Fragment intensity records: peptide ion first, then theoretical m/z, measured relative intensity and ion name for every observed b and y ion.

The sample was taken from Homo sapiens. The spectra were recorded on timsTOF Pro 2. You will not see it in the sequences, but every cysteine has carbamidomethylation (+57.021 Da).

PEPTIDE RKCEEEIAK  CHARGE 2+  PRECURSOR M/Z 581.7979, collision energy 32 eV
832.3618;100 <b6>|574.2766;94 <b4>
1006.4874;56 <y8>|1016.4830;46 <b8>
945.4459;44 <b7>|703.3192;24 <b5>
589.3192;22 <y5>

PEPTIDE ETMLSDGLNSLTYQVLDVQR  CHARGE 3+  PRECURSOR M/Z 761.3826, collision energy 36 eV
630.3569;100 <y5>|475.2221;57 <b4>
1048.4615;38 <b10>|729.4254;37 <y6>
517.2729;31 <y4>|1020.5473;14 <y8>

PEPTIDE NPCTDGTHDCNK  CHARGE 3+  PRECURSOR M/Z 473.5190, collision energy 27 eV
416.1743;100 <y7++>|536.2133;80 <y4>
473.6878;49 <y8++>|604.2270;42 <y10++>
588.2083;39 <b5>|673.2722;38 <y5>
337.1398;27 <y5++>|421.1864;10 <y3>

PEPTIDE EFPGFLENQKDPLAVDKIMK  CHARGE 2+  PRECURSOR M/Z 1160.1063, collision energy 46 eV
1014.6016;100 <y9>|820.3876;75 <b7>
1129.6285;60 <y10>|1305.6110;53 <b11>
1062.4891;40 <b9>|634.3593;36 <y5>
733.4277;15 <y6>|1385.7821;14 <y12>

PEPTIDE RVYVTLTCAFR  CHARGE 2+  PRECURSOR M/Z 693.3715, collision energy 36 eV
732.4403;100 <b6>|518.3085;80 <b4>
868.4346;66 <y7>|967.5030;47 <y8>
833.4880;28 <b7>|1130.5663;28 <y9>
419.2401;25 <b3>|1064.5558;25 <b9>
553.2551;22 <y4>|993.5186;21 <b8>
1229.6348;21 <y10>|1211.6241;12 <b10>
619.3562;11 <b5>|767.3869;11 <y6>

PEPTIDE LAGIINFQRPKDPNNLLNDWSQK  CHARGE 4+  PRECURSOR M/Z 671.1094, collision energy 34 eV
582.3610;100 <b6>|507.2982;65 <b9++>
663.3097;58 <y5>|1107.5562;58 <y18++>
664.8333;57 <y11++>|242.1499;56 <b3>
362.2034;51 <y3>|1050.5347;51 <y17++>
834.9207;41 <y14++>|1003.5207;38 <y8>
1117.5636;35 <y9>|839.9548;34 <b15++>
1328.6593;33 <y11>|896.4968;30 <b16++>
548.2827;18 <y4>|777.3526;18 <y6>
890.4366;18 <y7>|1353.7638;14 <b12>
332.1585;13 <y5++>|1231.6066;13 <y10>

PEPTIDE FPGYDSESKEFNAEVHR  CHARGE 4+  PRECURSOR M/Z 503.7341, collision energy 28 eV
540.2889;100 <y4>|411.2463;89 <y3>
611.3260;70 <y5>|1129.5748;63 <y9>
570.7458;60 <b10++>|312.1779;58 <y2>
774.3578;55 <y13++>|580.2402;53 <b5>
884.4003;44 <y15++>|725.3689;41 <y6>
716.8444;40 <y12++>|465.2133;24 <b4>
872.4373;24 <y7>|1216.6069;23 <y10>
1001.4799;21 <y8>|1011.4418;12 <b9>
565.2911;11 <y9++>|501.2436;10 <y8++>

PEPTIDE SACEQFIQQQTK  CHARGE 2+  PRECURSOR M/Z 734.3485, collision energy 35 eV
632.3362;100 <y5>|1309.6205;75 <y10>
745.4203;65 <y6>|892.4887;65 <y7>
1020.5473;65 <y8>|319.1071;56 <b3>
504.2776;40 <y4>|1149.5898;40 <y9>
576.2083;36 <b5>